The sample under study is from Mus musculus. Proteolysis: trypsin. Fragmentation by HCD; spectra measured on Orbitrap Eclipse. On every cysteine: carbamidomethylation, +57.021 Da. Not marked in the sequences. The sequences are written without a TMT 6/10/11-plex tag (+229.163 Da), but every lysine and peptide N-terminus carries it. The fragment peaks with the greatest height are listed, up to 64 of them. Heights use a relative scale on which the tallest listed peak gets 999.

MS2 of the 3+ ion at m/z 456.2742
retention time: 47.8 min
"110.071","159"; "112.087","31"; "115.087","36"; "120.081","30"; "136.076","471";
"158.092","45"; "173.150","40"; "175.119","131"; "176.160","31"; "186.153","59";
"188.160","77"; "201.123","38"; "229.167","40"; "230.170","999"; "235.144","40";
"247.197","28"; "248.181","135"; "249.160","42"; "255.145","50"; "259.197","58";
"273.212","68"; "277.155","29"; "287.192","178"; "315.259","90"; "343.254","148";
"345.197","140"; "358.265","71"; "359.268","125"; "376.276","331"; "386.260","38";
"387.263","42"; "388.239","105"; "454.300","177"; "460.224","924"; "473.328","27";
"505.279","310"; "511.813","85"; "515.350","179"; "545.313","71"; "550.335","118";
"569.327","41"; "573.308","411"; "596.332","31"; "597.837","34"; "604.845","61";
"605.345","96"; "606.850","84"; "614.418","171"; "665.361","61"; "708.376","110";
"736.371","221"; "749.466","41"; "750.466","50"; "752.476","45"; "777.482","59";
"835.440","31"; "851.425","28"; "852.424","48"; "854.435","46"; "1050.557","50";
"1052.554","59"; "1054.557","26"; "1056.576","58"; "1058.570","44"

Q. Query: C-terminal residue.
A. K = lysine.

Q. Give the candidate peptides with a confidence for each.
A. DDLYVRK (very high, 99%)

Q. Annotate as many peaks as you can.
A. 376.276 y1, 454.300 y5++, 511.813 y6++, 345.197 b1, 460.224 b2, 573.308 b3, 736.371 b4, 835.440 b5, 358.265 y1-H2O, 515.350 y2-NH3, 614.418 y3-NH3, 777.482 y4-NH3, 545.313 a3, 708.376 a4, 249.160 LY-CO internal, 277.155 LY internal, 112.087 immonium R-NH3, 136.076 immonium Y, 230.170 cleaved tag

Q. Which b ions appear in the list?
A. b1, b2, b3, b4 and b5.

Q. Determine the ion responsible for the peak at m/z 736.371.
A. The annotation at m/z 736.371 is b4, which stands for the first 4 residues (DDLY), charge 1+.

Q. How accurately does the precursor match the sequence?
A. The calculated value is m/z 456.2747, and the resulting error is -1.0 ppm.

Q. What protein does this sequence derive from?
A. LIM domain only 7 (Lmo7, A0AAQ4VMW3), residues 347 to 353.